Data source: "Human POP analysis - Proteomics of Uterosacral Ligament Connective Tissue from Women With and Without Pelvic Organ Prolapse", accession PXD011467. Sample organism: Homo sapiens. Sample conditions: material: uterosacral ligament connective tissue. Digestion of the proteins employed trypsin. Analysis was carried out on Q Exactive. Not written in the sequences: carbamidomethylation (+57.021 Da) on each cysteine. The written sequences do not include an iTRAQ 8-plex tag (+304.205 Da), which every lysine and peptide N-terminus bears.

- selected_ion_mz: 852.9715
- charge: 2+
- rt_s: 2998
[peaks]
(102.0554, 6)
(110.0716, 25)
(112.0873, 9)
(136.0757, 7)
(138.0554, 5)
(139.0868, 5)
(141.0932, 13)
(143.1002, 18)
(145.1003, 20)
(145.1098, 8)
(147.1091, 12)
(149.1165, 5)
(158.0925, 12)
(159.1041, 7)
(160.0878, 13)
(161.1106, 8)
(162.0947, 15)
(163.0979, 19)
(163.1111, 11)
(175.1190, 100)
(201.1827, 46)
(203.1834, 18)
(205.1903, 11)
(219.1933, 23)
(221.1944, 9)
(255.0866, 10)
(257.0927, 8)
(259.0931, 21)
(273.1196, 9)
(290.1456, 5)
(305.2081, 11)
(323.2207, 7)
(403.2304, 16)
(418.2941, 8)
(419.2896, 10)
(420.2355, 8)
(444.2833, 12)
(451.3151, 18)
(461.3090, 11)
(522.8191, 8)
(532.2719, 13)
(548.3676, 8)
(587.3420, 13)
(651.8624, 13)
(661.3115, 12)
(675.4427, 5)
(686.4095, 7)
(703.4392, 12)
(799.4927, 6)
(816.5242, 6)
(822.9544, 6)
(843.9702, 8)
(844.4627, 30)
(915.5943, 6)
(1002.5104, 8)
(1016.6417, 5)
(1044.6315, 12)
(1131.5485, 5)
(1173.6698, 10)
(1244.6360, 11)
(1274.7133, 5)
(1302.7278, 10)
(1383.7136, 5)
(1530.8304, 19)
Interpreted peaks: 175.1190 = y1 +R, 290.1456 = y2 +D, 403.2304 = y3 +L, 532.2719 = y4 +E, 661.3115 = y5 +E, 1002.5104 = y8 +LVE, 1131.5485 = y9 +Q(deam), 1244.6360 = y10 +I, 461.3090 = b1 +R, 703.4392 = b3 +IQ(deam), 816.5242 = b4 +L, 915.5943 = b5 +V, 1044.6315 = b6 +E, 522.8191 = b6++, 1173.6698 = b7 +E, 587.3420 = b7++, 1302.7278 = b8 +E, 651.8624 = b8++, 1530.8304 = b10 +LD, 158.0925 = y1-NH3, 273.1196 = y2-NH3, 686.4095 = b3-NH3, 799.4927 = b4-NH3, 675.4427 = a3, 1016.6417 = a6, 843.9702 = prec-H2O++, 844.4627 = prec-NH3++, 259.0931 = int EE, 102.0554 = E immonium, 112.0873 = R-NH3 immonium
Best hit: RIQ(deam)LVEEELDR - firm
Formula: C66[13C]7H125N20[15N]O25; Precursor mass error: -4.5 ppm; Share of listed intensity explained: 50%; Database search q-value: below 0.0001; Neutral mass: 1703.928 Da